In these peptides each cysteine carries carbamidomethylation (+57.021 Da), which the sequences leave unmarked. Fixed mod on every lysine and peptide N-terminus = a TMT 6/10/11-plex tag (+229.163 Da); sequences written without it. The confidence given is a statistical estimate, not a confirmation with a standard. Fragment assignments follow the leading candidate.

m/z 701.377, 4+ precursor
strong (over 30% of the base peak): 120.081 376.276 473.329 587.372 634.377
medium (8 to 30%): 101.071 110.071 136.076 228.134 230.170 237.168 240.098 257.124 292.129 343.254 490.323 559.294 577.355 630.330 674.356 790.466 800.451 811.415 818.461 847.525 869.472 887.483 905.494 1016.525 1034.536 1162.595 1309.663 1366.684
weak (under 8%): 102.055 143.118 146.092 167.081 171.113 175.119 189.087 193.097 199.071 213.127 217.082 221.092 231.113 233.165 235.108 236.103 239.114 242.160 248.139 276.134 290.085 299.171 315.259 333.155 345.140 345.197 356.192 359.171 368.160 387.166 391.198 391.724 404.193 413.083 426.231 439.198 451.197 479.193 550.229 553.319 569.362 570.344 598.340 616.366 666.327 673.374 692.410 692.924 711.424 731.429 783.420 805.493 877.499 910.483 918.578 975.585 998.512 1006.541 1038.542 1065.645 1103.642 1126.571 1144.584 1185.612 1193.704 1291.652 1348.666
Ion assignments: 101.07 -> imm(Q), 102.06 -> imm(E), 120.08 -> imm(F), 136.08 -> imm(Y), 143.12 -> internal AV-CO, 171.11 -> internal AV, 189.09 -> internal SE-CO, 193.10 -> internal GY-CO, 199.07 -> internal SE-H2O, 217.08 -> internal SE, 221.09 -> internal GY, 228.13 -> internal VQ, 230.17 -> cleaved tag, 235.11 -> internal FS, 237.17 -> y2²⁺, 248.14 -> internal QF-CO, 257.12 -> internal QQ, 276.13 -> internal QF, 292.13 -> internal FSG, 299.17 -> internal AVQ, 315.26 -> a1, 333.16 -> internal QFG, 343.25 -> b1, 345.14 -> internal SEQ, 356.19 -> internal VQQ, 368.16 -> internal FGY, 376.28 -> y1, 391.20 -> internal GYAV, 404.19 -> internal QQF, 439.20 -> internal FGYA, 473.33 -> y2, 490.32 -> b2, 569.36 -> y3-H2O, 570.34 -> y3-NH3, 577.36 -> b3, 587.37 -> y3, 616.37 -> b4-H2O, 634.38 -> b4, 731.43 -> b5, 790.47 -> a6, 800.45 -> b6-H2O, 818.46 -> b6, 847.53 -> y5, 877.50 -> a7, 887.48 -> b7-H2O, 905.49 -> b7, 975.59 -> y6, 1006.54 -> a8, 1016.53 -> b8-H2O, 1034.54 -> b8, 1103.64 -> y7, 1144.58 -> b9-H2O, 1162.60 -> b9, 1291.65 -> b10-H2O, 1309.66 -> b10, 1348.67 -> b11-H2O, 1366.68 -> b11
Plausible peptides:
  IFSGPSSEQFGYAVQQFINPK [99%]
Molecular formula: C125[13C]8H198N28[15N]2O36
Theoretical neutral mass: 2801.4794 Da
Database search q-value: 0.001
From protein: Integrin alpha-2 (ITGA2, P17301)
Order not shown by the fragments: Y12-V14, F17-I18

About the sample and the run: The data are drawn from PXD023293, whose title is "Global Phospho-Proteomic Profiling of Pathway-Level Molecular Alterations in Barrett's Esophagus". The biological source of the sample is Homo sapiens. Sample conditions: material: esophageal biopsy; multiplexed: Barrett's esophagus, paired adjacent normal and non-Barrett's control biopsies. Protease used: trypsin. Spectra from Q Exactive HF-X. Peaks come from MaxQuant's processed lists, in which most multiply charged fragments are given as 1+.